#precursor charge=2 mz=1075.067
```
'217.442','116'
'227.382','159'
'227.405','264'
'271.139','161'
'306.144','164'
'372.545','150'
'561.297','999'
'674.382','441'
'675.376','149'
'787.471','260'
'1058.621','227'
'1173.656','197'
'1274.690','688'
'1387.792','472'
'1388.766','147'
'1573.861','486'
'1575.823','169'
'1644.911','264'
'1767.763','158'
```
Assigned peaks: y5 at 561.297; y6 +I at 674.382; y7 +I at 787.471; y10 +SAL at 1058.621; y11 +D at 1173.656; y12 +T at 1274.690; y13 +L at 1387.792; y14 +W at 1573.861; y15 +A at 1644.911; b3 +YAA at 306.144; internal AAQ at 271.139
Best hit: YAAAQAWLTDSALIIPTTSR
Certainty: high, 99%
Next best: n/a
Modifications: none
Formula: C97H153N25O30
Matched intensity: 77%
Backbone bonds with an ion: 10 of 19
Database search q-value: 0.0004
Organism: Streptococcus pneumoniae
Observed mass: 2148.119 Da
Order not fixed by the main ion series: Y1-A3, A4-Q5, S11-L13, P16-R20

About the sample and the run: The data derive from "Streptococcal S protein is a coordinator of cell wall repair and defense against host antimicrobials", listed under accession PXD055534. The sample was taken from Streptococcus pneumoniae D39. The study examines how the conserved streptococcal S protein (Ess) coordinates cell wall repair and modification in Streptococcus pneumoniae. Proteins interacting with the S protein were identified by GFP-Trap pull-down of a GFP-Ess fusion strain compared with a strain expressing GFP alone as a negative control, followed by LC-MS/MS. Experimental condition: strain: D39; material: cell lysate; medium: C+Y medium; time: exponential phase (OD600 0.2); extract: GFP-Trap pull-down. For digestion, trypsin was used. The experiment used Orbitrap Exploris 480 as its mass spectrometer.